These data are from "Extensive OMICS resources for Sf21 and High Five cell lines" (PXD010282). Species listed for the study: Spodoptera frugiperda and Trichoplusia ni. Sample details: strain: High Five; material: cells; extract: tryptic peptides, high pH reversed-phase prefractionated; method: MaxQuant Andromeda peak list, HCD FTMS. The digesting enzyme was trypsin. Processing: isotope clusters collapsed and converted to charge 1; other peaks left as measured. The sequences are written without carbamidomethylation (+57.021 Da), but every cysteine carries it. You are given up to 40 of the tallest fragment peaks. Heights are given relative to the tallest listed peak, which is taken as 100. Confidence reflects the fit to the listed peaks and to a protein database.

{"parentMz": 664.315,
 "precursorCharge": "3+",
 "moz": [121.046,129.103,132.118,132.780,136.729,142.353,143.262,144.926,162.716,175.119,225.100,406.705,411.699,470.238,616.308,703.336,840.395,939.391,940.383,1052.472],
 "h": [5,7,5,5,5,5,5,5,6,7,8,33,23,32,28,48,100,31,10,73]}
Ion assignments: 939.391 y9; 1052.472 y10 +I; 616.308 b6; 703.336 b7 +S; 840.395 b8 +H; 470.238 b9++ +V; 129.103 y1-H2O; 411.699 b8-H2O++; 225.100 int(SH)
Ranking:
1. RSSVADSHVISSSEDEASK (0.90)
Modified residues: none
Molecular formula: C79H131N25O35
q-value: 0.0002
Protein match: Transcription termination factor 2 (LOC113504924, A0A7E5WR48)
Protein's organism: Trichoplusia ni
Precursor neutral mass: 1989.923 Da
Residues the ladder does not order: R1-D6, S11-K19